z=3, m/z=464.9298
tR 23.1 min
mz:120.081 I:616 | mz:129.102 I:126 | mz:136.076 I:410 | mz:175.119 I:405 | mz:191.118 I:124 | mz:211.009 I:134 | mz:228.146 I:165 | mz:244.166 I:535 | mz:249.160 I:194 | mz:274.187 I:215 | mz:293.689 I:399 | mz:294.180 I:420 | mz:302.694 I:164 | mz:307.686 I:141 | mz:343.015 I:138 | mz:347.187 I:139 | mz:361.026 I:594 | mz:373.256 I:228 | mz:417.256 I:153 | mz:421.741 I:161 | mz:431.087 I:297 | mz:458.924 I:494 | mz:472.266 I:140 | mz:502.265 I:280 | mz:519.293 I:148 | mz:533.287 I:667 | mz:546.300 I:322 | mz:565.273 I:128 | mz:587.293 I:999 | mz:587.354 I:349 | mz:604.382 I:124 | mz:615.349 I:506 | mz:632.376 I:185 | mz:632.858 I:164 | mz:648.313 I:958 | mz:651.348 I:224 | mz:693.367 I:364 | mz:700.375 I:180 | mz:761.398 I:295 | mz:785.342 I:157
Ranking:
  EHRNRLLADIR (40%)
  YLLTEAREKNR (10%)
Fragment matches (best match): 175.119 -> y1 | 587.354 -> y5 | 294.180 -> y5++ | 632.376 -> y10++ | 693.367 -> b5 | 347.187 -> b5++ | 458.924 -> precursor-H2O+++
Apparently also in the isolation window: RAPFDLFENRK/3 at m/z 464.92, with 228.146 -> b2 | 417.256 -> y3 | 472.266 -> b4 | 546.300 -> y4 | 587.293 -> b5

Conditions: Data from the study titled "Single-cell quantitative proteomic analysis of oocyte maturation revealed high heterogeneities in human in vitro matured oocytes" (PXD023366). Derived from Homo sapiens. Sample conditions: material: oocyte (single cell); time: metaphase II; treatment: in vitro maturation. The proteins had been digested by trypsin. The spectra come from Q Exactive HF, and fragmentation was by HCD.